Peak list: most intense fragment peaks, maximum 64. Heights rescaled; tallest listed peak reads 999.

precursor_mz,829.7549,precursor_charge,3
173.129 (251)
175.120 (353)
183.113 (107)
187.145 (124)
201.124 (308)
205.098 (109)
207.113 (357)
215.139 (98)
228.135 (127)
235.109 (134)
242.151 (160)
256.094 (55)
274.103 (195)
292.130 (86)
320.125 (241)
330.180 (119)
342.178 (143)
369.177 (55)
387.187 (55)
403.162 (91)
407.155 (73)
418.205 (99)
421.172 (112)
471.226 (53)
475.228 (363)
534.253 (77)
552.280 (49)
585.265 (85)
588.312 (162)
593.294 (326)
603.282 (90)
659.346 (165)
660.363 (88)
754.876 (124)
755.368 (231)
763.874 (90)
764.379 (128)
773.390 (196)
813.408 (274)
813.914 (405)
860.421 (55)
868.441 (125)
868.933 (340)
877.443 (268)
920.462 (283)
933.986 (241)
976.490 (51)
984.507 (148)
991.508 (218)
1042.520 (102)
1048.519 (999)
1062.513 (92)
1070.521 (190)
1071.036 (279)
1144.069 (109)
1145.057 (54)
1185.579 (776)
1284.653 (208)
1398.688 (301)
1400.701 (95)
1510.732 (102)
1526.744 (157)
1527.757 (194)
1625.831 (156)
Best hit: LSFGDTLQVQNVHGAFNALGGADR, probability 99%
Modified residues: none
Calculated mass: 2486.2302 Da
Share of listed intensity explained: 87%
Cleavages seen: 19 of 23
Source protein: Endoplasmic reticulum-Golgi intermediate compartment protein 1 (Ergic1, Q9DC16)
Species: Mus musculus
Neutral mass: 2486.243 Da
Order taken from the database: L1-S2, G4-D5, G21-D23
Marked peaks:
- y1, 175.120
- y4, 418.205
- y5, 475.228
- y6, 588.312
- y7, 659.346
- y7²⁺, 330.180
- y8, 773.390
- y9, 920.462
- y10, 991.508
- y11, 1048.519
- y12, 1185.579
- y12²⁺, 593.294
- y13, 1284.653
- y14, 1398.688
- y15, 1526.744
- y15²⁺, 763.874
- y16, 1625.831
- y16²⁺, 813.408
- y17²⁺, 877.443
- y18²⁺, 933.986
- y19²⁺, 984.507
- y21²⁺, 1070.521
- y22²⁺, 1144.069
- b2, 201.124
- y15-H2O²⁺, 754.876
- y17-H2O²⁺, 868.441
- y17-NH3²⁺, 868.933
- b2-H2O, 183.113
- b6-H2O, 603.282
- a2, 173.129
- internal TL-CO, 187.145
- internal FG, 205.098
- internal SF-CO, 207.113
- internal TL, 215.139
- internal QV, 228.135
- internal SF, 235.109
- internal LQ, 242.151
- internal GDT-H2O, 256.094
- internal GDT, 274.103
- internal SFG, 292.130
- internal FGD, 320.125
- internal VQN, 342.178
- internal GDTL, 387.187
- internal SFGD, 407.155
- internal FGDT, 421.172
- y15²⁺ iso1, 764.379
- y16²⁺ iso1, 813.914
- y15 iso1, 1527.757

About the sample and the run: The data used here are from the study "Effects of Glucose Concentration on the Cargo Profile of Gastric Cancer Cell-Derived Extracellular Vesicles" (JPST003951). Sample from Mus musculus. Conditions of this sample: strain: GAN-KP gastric cancer cells; material: extracellular vesicles from conditioned medium. The proteins underwent trypsin digestion. The instrument in this experiment was Q Exactive.